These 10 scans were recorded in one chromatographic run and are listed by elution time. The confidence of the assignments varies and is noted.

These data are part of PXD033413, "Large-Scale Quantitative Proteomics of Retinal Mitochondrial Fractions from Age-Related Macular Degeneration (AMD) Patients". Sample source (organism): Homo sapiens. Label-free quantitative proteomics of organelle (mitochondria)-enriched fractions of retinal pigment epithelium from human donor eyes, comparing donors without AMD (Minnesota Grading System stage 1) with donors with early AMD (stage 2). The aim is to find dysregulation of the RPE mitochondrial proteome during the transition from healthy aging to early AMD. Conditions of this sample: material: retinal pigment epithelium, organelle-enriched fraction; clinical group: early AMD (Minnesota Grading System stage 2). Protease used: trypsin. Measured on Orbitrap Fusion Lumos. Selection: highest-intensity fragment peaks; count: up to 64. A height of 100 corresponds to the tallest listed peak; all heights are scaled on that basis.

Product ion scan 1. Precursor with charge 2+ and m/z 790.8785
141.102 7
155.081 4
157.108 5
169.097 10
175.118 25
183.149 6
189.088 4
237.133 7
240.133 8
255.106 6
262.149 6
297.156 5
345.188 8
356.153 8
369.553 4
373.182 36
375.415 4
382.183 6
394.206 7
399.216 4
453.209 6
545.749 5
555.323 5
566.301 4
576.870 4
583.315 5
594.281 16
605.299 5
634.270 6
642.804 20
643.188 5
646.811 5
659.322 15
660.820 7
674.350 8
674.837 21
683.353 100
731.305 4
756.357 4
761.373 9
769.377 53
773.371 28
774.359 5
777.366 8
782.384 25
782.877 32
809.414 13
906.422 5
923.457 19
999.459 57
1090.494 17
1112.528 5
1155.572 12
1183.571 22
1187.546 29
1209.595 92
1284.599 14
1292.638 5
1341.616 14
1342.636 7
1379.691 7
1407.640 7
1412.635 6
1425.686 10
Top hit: PAAGPPPSEGEESTVR
Conf.: 99%
Labelled peaks:
141.102 → a2
157.108 → y1-H2O
169.097 → b2
175.118 → y1
240.133 → b3
297.156 → b4
394.206 → b5
545.749 → y10^2
594.281 → y11^2
642.804 → y12^2
777.366 → y7
1090.494 → y10
1187.546 → y11
1284.599 → y12
1341.616 → y13

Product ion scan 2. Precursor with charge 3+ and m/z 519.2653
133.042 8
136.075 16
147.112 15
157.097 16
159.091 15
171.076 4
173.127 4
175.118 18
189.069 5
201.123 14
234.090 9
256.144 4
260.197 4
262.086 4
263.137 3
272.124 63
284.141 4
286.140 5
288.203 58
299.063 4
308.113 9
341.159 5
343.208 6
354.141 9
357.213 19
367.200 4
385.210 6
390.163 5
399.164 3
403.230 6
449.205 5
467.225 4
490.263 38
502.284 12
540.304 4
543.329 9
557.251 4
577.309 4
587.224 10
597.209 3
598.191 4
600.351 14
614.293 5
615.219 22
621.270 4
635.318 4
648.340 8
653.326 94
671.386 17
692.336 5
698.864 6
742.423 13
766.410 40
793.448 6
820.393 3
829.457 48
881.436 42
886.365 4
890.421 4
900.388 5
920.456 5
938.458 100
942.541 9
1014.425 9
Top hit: VTC[Carbamidomethyl]RVGDLYSDLR as its M+2 isotope
Conf.: 99%
Labelled peaks:
133.042 → imm C(cam)
136.075 → imm Y
157.097 → VG internal
173.127 → a2
175.118 → y1
201.123 → b2
234.090 → TC[Carbamidomethyl]-CO internal
262.086 → TC[Carbamidomethyl] internal
272.124 → VGD internal
286.140 → GDL internal
288.203 → y2
385.210 → VGDL internal
403.230 → y3
449.205 → GDLY internal
490.263 → y4
635.318 → y5-H2O
653.326 → y5
766.410 → y6
881.436 → y7
938.458 → y8

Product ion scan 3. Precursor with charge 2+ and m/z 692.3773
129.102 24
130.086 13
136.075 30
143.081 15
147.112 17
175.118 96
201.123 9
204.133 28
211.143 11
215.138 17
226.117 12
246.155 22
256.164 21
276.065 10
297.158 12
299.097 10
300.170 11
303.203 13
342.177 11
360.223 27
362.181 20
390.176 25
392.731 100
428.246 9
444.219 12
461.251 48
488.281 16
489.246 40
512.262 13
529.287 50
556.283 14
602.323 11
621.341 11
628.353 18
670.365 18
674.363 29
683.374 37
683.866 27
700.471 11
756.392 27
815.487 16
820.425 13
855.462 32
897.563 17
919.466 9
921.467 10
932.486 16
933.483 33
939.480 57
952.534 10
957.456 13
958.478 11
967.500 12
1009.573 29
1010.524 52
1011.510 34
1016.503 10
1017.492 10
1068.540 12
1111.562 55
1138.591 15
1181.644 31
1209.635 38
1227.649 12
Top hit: AALTAGDRVPWAR
Conf.: 99%
Labelled peaks:
143.081 → b2
175.118 → y1
215.138 → LT internal
246.155 → y2
256.164 → b3
392.731 → y6^2
428.246 → b5
512.262 → y4-NH3
529.287 → y4
556.283 → y10-NH3^2
621.341 → y11^2
628.353 → y5
683.374 → precursor-H2O^2
683.866 → precursor-NH3^2
756.392 → b8
855.462 → b9
939.480 → y8-NH3
1010.524 → y9-NH3
1111.562 → y10-NH3
1138.591 → b11
1181.644 → a12
1209.635 → b12

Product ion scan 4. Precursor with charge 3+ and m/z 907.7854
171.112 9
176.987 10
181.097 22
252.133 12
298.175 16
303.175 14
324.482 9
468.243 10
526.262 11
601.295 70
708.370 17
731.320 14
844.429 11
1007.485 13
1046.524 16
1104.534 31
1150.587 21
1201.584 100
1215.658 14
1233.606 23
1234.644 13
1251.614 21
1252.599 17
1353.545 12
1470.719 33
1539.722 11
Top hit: SPLLSASHSGNVTPTAPPYLQES[Formyl]SPR
Conf.: 20%
Other possibilities: SPLLSASHSGNVTPTAPPYLQESS[Formyl]PR, probability 20%
Labelled peaks (best match):
298.175 → b3
526.262 → b11^2
601.295 → y10^2
731.320 → y6
1007.485 → y8
1104.534 → y9
1150.587 → b12
1201.584 → y10
1233.606 → b13-H2O
1251.614 → b13
1470.719 → y13

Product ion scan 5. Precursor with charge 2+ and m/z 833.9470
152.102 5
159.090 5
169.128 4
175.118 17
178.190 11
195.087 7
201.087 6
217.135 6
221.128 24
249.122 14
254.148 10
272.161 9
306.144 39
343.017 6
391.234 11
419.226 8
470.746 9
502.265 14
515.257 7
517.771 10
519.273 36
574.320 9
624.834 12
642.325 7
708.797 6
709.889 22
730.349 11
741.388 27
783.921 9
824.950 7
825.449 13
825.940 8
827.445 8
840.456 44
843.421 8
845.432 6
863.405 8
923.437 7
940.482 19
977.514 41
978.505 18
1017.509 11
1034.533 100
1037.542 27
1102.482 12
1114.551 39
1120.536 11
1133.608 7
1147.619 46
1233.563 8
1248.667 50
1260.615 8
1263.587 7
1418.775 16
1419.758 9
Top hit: TFGLTLGHVVD[Dehydrated]EIQR
Conf.: 80%
Other possibilities: TFGLTLGHVVDE[Dehydrated]IQR, probability 5%
Labelled peaks (best match):
175.118 → y1
195.087 → GH internal
221.128 → a2
249.122 → b2
254.148 → GLT-H2O internal
272.161 → GLT internal
306.144 → b3
391.234 → a4
419.226 → b4
502.265 → b5-H2O
517.771 → y9^2
624.834 → y11^2
642.325 → y5
709.889 → y13^2
741.388 → y6
824.950 → precursor-H2O^2
825.449 → precursor-H2O^2 iso1
827.445 → b8
840.456 → y7
977.514 → y8
1017.509 → y9-NH3
1034.533 → y9
1147.619 → y10
1248.667 → y11
1418.775 → y13

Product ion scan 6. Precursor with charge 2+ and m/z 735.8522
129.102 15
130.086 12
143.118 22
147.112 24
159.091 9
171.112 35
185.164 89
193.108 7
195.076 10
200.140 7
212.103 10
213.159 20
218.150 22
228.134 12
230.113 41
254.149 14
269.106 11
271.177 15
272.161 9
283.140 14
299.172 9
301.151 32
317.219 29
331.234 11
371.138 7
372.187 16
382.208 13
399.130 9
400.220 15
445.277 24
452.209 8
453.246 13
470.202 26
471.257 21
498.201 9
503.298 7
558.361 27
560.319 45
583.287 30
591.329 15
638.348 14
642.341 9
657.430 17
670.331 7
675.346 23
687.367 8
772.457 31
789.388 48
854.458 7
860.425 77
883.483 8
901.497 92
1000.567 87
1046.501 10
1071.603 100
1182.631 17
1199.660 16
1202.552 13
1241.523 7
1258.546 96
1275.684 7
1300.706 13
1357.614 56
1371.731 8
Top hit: IVDD[Dehydrated]WANDGWGLK
Conf.: 45%
Other possibilities: IVD[Dehydrated]DWANDGWGLK, probability 45%
Labelled peaks (best match):
129.102 → y1-H2O
130.086 → y1-NH3
147.112 → y1
159.091 → imm W
185.164 → a2
213.159 → b2
317.219 → y3
399.130 → DD[Dehydrated]W internal
498.201 → VDD[Dehydrated]W internal
503.298 → y4
560.319 → y5
675.346 → y6
789.388 → y7
860.425 → y8
1046.501 → y9
1241.523 → y11-NH3
1258.546 → y11
1357.614 → y12

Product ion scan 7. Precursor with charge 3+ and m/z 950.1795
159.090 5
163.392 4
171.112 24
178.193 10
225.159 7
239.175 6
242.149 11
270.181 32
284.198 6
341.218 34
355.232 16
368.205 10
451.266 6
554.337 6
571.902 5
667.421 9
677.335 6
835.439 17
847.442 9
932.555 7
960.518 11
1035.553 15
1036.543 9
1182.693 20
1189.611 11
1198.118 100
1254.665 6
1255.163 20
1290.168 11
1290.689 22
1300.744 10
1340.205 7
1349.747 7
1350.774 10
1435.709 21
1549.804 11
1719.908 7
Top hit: VAVAIPNRPPDAVLTD[Dehydrated]TTSLNQAALYR
Conf.: 20%
Other possibilities: VAVAIPNRPPDAVLT[Dehydrated]DTTSLNQAALYR, probability 5%; VAVAIPNRPPDAVLTDT[Dehydrated]TSLNQAALYR, probability 5%; VAVAIPNRPPDAVLTDTT[Dehydrated]SLNQAALYR, probability 5%
Labelled peaks (best match):
171.112 → b2
242.149 → AVA internal
270.181 → b3
284.198 → VAI internal
341.218 → b4
355.232 → AVAI internal
368.205 → PNR internal
451.266 → y3
677.335 → PNRPPD internal
835.439 → y7
1035.553 → y9
1189.611 → y22-NH3^2
1198.118 → y22^2
1254.665 → y23^2
1290.168 → y24^2
1300.744 → b13
1435.709 → y13

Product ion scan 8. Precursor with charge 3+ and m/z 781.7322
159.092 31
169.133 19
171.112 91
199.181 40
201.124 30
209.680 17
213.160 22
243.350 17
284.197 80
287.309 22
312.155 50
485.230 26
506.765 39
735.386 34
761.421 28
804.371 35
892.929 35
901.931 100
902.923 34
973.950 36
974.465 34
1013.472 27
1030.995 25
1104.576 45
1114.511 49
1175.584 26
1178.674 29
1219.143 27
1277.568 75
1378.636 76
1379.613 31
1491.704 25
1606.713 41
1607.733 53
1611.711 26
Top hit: VALIGSPVDLTYTYDHLGD[Dehydrated]SPK
Conf.: 70%
Other possibilities: VALIGSPVDLTYTYDHLGDS[Dehydrated]PK, probability 15%
Labelled peaks (best match):
171.112 → b2
284.197 → b3
312.155 → PVD internal
485.230 → y5
735.386 → y7
892.929 → y16-H2O^2
901.931 → y16^2
973.950 → y18^2
1013.472 → y9
1114.511 → y10
1277.568 → y11
1378.636 → y12
1491.704 → y13
1606.713 → y14

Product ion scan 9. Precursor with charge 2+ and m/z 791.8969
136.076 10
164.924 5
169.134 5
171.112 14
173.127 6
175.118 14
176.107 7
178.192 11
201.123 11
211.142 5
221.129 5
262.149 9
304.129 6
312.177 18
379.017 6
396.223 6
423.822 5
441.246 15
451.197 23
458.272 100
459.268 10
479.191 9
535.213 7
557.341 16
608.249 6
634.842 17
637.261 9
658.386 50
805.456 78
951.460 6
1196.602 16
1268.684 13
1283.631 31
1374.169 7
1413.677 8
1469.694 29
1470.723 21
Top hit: IGESD[Dehydrated]FFFTVPVSR
Conf.: 85%
Labelled peaks:
171.112 → b2
173.127 → TV-CO internal
175.118 → y1
201.123 → TV internal
262.149 → y2
441.246 → y4-NH3
458.272 → y4
479.191 → SD[Dehydrated]FF internal
557.341 → y5
658.386 → y6
805.456 → y7
1196.602 → y10
1283.631 → y11
1469.694 → y13

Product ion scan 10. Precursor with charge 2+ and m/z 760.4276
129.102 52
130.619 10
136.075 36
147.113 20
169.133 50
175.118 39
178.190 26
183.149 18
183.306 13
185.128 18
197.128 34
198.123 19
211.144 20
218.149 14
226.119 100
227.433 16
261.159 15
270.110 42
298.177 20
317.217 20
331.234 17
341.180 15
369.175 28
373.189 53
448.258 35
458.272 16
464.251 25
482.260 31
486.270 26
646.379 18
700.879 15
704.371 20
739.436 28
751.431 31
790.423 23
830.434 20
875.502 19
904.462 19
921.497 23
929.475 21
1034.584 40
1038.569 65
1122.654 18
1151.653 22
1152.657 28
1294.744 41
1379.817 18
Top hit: PQFLLQFSEVLAK
Conf.: 99%
Labelled peaks:
129.102 → y1-H2O
147.113 → y1
198.123 → a2
218.149 → y2
226.119 → b2
331.234 → y3
373.189 → b3
486.270 → b4
646.379 → y6
751.431 → precursor-H2O^2
904.462 → y8-NH3
921.497 → y8
1034.584 → y9
1294.744 → y11